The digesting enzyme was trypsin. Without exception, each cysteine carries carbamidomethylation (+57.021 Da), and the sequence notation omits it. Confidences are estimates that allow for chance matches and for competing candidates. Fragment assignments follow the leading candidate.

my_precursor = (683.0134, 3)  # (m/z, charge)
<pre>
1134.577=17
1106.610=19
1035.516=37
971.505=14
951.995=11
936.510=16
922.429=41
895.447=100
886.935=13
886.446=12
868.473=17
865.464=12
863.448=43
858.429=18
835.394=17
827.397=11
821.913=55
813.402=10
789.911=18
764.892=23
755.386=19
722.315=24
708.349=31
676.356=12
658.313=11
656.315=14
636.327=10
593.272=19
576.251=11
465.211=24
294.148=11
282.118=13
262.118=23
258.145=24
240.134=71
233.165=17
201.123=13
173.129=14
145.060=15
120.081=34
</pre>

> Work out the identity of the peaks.
294.148 y2 +M[+15.9949]K
465.211 y4 +GN
593.272 y5 +Q
722.315 y6 +E
835.394 y7 +L
922.429 y8 +S
1035.516 y9 +L
1134.577 y10 +V
636.327 y11^2 +H
708.349 y13^2 +GS
764.892 y14^2 +L
821.913 y15^2 +N
895.447 y16^2 +F
951.995 y17^2 +I
145.060 b2 +GS
258.145 b3 +I
576.251 y5-NH3
658.313 y6-CH4SO
858.429 y8-CH4SO
676.356 y13-CH4SO^2
789.911 y15-CH4SO^2
813.402 y15-NH3^2
863.448 y16-CH4SO^2
886.446 y16-H2O^2
886.935 y16-NH3^2
240.134 b3-H2O
173.129 internal-SI-CO
201.123 internal-SI
262.118 internal-FN
282.118 internal-GSH
120.081 Imm-F

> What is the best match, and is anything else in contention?
GSIFNLGSHVLSLEQGNM[+15.9949]K
Certainty: 99%
Close rivals: none

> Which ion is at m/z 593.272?
For m/z 593.272, the assignment is y5: the last 5 residues (QGNMK), charge 1+.

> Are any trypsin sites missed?
No missed sites.

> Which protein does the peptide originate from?
Pregnancy zone protein (Pzp, Q61838), residues 502 to 520.